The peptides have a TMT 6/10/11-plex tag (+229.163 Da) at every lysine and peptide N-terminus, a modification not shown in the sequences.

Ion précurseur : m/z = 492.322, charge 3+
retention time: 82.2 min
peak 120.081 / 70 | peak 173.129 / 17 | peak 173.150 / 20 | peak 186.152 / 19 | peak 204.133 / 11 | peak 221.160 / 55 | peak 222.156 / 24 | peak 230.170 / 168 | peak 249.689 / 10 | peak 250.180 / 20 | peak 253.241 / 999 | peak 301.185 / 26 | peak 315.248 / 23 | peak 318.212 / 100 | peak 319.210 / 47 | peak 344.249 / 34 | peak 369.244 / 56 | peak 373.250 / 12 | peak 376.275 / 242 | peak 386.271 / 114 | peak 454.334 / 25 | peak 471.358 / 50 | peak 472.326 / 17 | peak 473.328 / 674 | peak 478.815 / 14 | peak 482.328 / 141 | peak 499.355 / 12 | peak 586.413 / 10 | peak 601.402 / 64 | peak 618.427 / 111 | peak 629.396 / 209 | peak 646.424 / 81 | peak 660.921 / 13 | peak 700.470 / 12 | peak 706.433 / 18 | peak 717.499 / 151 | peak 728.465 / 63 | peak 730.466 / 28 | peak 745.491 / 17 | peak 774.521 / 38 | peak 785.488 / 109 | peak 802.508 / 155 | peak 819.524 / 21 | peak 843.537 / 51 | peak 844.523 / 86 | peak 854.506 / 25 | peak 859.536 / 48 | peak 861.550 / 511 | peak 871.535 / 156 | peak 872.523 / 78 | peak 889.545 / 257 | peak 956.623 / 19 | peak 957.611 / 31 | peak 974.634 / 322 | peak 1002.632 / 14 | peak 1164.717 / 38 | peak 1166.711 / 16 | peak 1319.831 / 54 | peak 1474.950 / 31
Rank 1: RLFVGSIPK
How sure: almost certain
Cleavages seen: 8 of 8; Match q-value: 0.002; Neutral mass: 1473.944 Da; Peptide ends: one end was not made by the enzyme
Fragment matches:
- y1, 376.275
- y2, 473.328
- y3, 586.413
- y5, 730.466
- b1, 386.271
- b2, 499.355
- b2++, 250.180
- b3, 646.424
- b4, 745.491
- b4++, 373.250
- b5, 802.508
- b6, 889.545
- b7, 1002.632
- b2-NH3, 482.328
- b3-NH3, 629.396
- b4-NH3, 728.465
- b5-NH3, 785.488
- b6-H2O, 871.535
- b6-NH3, 872.523
- a2, 471.358
- a3, 618.427
- a4, 717.499
- a5, 774.521
- a6, 861.550
- a7, 974.634
- parent, 1474.950
- imm F, 120.081
- tag ion, 230.170

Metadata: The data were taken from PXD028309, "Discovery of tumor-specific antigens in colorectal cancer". Species sampled: Homo sapiens. For digestion, trypsin was used. Spectrometer: Orbitrap Exploris 480.